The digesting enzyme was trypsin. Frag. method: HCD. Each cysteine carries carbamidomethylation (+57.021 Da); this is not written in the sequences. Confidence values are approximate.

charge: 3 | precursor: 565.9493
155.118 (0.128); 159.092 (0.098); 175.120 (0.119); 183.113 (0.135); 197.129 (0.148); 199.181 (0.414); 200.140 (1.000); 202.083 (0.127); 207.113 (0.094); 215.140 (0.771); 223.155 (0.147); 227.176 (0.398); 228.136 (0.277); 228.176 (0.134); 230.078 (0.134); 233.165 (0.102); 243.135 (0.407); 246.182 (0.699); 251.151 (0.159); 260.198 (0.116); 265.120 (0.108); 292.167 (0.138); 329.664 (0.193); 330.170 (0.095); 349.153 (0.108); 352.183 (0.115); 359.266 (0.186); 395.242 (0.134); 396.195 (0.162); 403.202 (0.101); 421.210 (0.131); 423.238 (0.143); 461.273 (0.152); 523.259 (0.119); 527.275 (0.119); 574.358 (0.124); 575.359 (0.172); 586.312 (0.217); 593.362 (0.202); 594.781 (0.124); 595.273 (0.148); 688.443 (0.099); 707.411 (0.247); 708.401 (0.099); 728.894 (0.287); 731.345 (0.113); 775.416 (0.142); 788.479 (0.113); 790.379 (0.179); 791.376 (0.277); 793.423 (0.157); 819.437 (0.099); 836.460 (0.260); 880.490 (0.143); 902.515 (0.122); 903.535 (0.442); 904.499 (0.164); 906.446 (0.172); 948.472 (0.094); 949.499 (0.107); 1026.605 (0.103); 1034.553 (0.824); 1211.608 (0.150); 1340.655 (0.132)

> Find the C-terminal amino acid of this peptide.
Lysine (K)

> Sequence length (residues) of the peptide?
Peptide length = 13 residues.

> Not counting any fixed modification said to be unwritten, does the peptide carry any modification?
No.

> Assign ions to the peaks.
246.182: y2+, 292.167: b2+, 359.266: y3+, 403.202: b3-H2O+, 421.210: b3+, 575.359: y5-H2O+, 593.362: y5+, 707.411: y6+, 731.345: b5+, 836.460: y7+, 948.472: y8-NH3+

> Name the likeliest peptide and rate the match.
- YKEYFEENSFIVK [confident, 99%]

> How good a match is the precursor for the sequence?
The error is +4.1 ppm relative to the theoretical m/z of 565.9470.

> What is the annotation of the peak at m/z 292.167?
The peak at m/z 292.167 is b2+: the first 2 residues (YK), charge 1+.

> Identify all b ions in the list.
b2, b3 and b5.

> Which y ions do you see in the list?
y2, y3, y5, y6 and y7.